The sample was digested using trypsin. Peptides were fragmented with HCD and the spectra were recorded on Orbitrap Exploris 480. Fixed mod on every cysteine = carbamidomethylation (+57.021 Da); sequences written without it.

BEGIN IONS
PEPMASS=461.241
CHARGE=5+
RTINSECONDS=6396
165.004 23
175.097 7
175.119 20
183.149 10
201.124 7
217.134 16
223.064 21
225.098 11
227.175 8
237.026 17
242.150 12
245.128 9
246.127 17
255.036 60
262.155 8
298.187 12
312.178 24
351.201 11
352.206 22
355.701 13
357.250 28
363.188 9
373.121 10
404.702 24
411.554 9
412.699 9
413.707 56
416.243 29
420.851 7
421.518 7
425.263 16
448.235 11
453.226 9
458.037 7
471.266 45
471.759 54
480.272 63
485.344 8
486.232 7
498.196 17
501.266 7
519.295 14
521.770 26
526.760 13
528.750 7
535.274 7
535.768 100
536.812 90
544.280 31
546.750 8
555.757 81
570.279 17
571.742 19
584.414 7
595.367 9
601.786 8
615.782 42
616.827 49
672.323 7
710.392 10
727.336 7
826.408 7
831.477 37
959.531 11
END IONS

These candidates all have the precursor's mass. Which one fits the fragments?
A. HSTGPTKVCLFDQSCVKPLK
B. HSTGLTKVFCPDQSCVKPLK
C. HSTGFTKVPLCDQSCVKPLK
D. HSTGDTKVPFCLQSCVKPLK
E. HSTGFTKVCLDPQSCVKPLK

Answer: D, HSTGDTKVPFCLQSCVKPLK.

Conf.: confident, 99%
Fragment annotation: 217.134 int(PF-CO), 225.098 b2, 242.150 int(LQ), 245.128 int(PF), 357.250 y3, 404.702 b8-H2O++, 411.554 y10+++, 413.707 b8++, 416.243 y7++, 453.226 b9-H2O++, 471.266 y8-H2O++, 471.759 y8-NH3++, 480.272 y8++, 485.344 y4, 498.196 b5, 526.760 b10-H2O++, 535.768 b10++, 536.812 y9++, 584.414 y5, 615.782 b11++, 616.827 y10++, 672.323 b12++, 727.336 b7, 826.408 b8, 831.477 y7, 959.531 y8